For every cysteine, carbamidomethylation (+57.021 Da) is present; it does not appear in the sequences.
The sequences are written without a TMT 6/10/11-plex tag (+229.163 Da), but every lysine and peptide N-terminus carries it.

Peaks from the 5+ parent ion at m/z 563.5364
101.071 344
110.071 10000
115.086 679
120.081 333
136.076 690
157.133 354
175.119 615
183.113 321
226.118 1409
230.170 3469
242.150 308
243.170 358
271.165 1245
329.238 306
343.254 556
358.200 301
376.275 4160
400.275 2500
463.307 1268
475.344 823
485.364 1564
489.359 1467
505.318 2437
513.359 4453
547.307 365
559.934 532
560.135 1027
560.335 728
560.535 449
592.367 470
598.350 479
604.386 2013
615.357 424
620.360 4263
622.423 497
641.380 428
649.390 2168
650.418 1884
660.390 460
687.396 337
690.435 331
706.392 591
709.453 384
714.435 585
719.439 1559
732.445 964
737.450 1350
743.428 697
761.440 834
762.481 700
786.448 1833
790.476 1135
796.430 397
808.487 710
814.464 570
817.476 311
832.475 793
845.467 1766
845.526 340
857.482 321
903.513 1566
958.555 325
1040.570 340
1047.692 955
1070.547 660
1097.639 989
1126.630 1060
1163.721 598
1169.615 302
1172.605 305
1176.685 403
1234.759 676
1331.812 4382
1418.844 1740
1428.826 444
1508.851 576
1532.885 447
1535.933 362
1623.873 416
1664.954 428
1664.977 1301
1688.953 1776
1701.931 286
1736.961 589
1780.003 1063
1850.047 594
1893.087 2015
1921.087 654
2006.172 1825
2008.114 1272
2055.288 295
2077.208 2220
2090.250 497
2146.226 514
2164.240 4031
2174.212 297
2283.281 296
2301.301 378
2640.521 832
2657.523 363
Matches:
#1 LGIHSALLDEKKDQDSK (0.99)
Explained intensity: 48%; Backbone bonds with an ion: 13 of 16; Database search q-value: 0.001; Source protein: Glutaredoxin-related protein 5, mitochondrial (GLRX5, Q86SX6); Residues whose order the peaks leave open: K11-D13, Q14-D15
Fragment assignments: 101.071 is imm(Q), 110.071 is imm(H), 230.170 is tag ion, 343.254 is b1, 376.275 is y1, 400.275 is b2, 463.307 is y2, 485.364 is a3, 513.359 is b3, 559.934 is parent-H2O(5+), 560.135 is parent-NH3(5+), 560.335 is parent-NH3(5+) iso1, 560.535 is parent-NH3(5+) iso2, 622.423 is a4, 650.418 is b4, 706.392 is y4, 709.453 is a5, 719.439 is b5-H2O, 737.450 is b5, 790.476 is b6-H2O, 808.487 is b6, 1535.933 is y7, 1664.977 is y8, 1780.003 is y9, 1893.087 is y10, 2006.172 is y11, 2077.208 is y12, 2090.250 is b13-H2O, 2146.226 is y13-H2O, 2164.240 is y13, 2283.281 is y14-H2O, 2301.301 is y14

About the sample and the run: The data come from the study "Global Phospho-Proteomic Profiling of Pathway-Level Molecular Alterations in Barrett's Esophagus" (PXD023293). Source species: Homo sapiens. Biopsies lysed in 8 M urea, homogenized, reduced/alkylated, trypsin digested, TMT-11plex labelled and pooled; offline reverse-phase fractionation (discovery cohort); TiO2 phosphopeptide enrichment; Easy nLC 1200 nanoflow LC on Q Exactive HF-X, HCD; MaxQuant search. Recorded for this sample: material: esophageal biopsy; multiplexed: Barrett's esophagus, paired adjacent normal and non-Barrett's control biopsies. Digestion protease: trypsin. The measurements were made on Q Exactive HF-X. These are deconvoluted peaks, so an ion of higher charge, the precursor included, can appear at its 1+ m/z.